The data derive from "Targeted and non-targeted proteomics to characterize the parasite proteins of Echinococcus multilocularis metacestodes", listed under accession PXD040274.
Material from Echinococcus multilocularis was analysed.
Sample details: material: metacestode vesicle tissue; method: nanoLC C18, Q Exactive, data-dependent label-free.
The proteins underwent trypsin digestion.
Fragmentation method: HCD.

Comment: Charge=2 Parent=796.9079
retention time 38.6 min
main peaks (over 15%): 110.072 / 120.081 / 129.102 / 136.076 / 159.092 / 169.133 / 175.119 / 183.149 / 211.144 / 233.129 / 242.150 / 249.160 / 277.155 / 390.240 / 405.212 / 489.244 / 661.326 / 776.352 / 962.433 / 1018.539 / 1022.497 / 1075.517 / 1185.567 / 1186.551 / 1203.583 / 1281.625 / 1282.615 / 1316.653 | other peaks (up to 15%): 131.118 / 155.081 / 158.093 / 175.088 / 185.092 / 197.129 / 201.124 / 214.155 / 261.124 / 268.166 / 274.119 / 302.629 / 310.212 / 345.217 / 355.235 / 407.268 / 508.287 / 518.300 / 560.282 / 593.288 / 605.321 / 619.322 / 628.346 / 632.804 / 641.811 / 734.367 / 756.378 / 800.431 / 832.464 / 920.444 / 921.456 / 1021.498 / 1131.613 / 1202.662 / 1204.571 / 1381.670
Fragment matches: y1 +R at 175.119; y4 +GQE at 489.244; y5 +A at 560.282; y6 +T at 661.326; y7 +D at 776.352; y8 +W at 962.433; y9 +L at 1075.517; y10 +Q at 1203.583; y11 +L at 1316.653; b2 +LY at 277.155; b3 +L at 390.240; b4 +Q at 518.300; y1-NH3 at 158.093; y10-H2O at 1185.567; y10-NH3 at 1186.551; y10-H2O²⁺ at 593.288; b6-NH3 at 800.431; a2 at 249.160; LQ-CO internal at 214.155; LQ internal at 242.150; LQL internal at 355.235; YLQ internal at 405.212; imm Y at 136.076; imm W at 159.092
Peptide matches:
- LYLQLWDTAGQER	0.99
Modified residues: none
Elemental formula: C72H109N19O22
Precursor error: +1.1 ppm
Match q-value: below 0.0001
Protein: Ras protein Rab 27A (EmuJ_000347300, A0A068XZZ8)
Location: 75-87
Taxon: Echinococcus multilocularis
Residues whose order the peaks leave open: L1-Y2, G10-E12